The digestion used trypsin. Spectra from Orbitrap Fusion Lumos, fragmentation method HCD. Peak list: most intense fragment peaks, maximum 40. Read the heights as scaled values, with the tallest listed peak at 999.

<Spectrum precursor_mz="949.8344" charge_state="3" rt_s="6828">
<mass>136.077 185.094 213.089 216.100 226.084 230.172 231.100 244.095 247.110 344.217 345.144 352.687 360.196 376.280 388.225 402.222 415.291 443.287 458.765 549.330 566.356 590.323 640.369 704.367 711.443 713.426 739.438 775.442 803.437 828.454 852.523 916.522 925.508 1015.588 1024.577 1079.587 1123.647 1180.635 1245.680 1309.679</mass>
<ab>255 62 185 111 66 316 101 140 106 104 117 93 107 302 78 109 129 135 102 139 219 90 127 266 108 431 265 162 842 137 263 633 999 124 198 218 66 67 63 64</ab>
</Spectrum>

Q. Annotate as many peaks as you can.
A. 376.280 y1 +K(+229.16), 566.356 y2 +W(+3.99), 713.426 y3 +F, 828.454 y4 +D, 925.508 y5 +P, 1024.577 y6 +V, 1123.647 y7 +V, 344.217 b1 +(+229.16)-N, 443.287 b2 +V, 590.323 b3 +M(+15.99), 704.367 b5 +GG, 803.437 b6 +V, 916.522 b7 +L, 1079.587 b8 +Y, 1180.635 b9 +T, 1309.679 b10 +E, 549.330 y2-NH3, 640.369 b5-CH4SO, 739.438 b6-CH4SO, 852.523 b7-CH4SO, 1015.588 b8-CH4SO, 1245.680 b10-CH4SO, 415.291 a2, 775.442 a6, 185.094 int(PD-CO), 213.089 int(PD), 216.100 int(TN), 226.084 int(NE-H2O), 231.100 int(TE), 244.095 int(NE), 345.144 int(TNE), 136.077 imm. Y, 230.172 cleaved tag

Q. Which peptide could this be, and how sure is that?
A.
1) (+229.16)-NVM(+15.99)GGVLYTEATNEVVPDFW(+3.99)K(+229.16) 0.90